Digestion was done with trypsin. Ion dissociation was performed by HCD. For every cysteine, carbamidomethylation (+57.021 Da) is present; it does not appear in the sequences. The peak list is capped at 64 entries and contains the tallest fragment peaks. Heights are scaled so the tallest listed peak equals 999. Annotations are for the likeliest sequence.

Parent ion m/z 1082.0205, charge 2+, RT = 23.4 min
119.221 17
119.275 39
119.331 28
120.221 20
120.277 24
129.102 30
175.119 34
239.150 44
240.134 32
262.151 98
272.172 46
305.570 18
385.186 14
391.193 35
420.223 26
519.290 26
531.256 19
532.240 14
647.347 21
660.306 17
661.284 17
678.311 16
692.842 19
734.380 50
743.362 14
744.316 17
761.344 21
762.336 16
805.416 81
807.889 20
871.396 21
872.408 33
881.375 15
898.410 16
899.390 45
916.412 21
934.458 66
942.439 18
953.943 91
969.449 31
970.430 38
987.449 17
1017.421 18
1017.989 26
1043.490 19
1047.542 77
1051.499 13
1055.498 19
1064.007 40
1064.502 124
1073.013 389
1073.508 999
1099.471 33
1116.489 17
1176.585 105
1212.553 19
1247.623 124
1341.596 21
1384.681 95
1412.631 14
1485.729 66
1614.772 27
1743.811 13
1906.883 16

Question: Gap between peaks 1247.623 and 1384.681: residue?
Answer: They sit 137.058 apart, and that matches histidine (H) (residue mass 137.059).

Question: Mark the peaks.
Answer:
  175.12 y1 +R
  262.15 y2 +S
  391.19 y3 +E
  519.29 y4 +K
  647.35 y5 +Q
  734.38 y6 +S
  805.42 y7 +A
  934.46 y8 +E
  1047.54 y9 +L
  1176.59 y10 +E
  1247.62 y11 +A
  1384.68 y12 +H
  692.84 y12 2+
  1485.73 y13 +T
  743.36 y13 2+
  1614.77 y14 +E
  807.89 y14 2+
  1743.81 y15 +E
  872.41 y15 2+
  1906.88 y16 +Y
  953.94 y16 2+
  1017.99 y17 2+ +K
  420.22 b3 +QKY
  678.31 b5 +EE
  916.41 b7 +TH
  987.45 b8 +A
  1116.49 b9 +E
  239.15 b2-H2O
  240.13 b2-NH3
  531.26 b4-H2O
  532.24 b4-NH3
  661.28 b5-NH3
  761.34 b6-H2O
  762.34 b6-NH3
  898.41 b7-H2O
  899.39 b7-NH3
  969.45 b8-H2O
  970.43 b8-NH3
  1099.47 b9-NH3
  1212.55 b10-NH3
  1341.60 b11-NH3
  1412.63 b12-NH3
  942.44 b16-H2O 2+
  1073.01 prec-H2O 2+
  1073.51 prec-NH3 2+

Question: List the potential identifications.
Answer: QKYEETHAELEASQKESR
Confidence in the match: 99%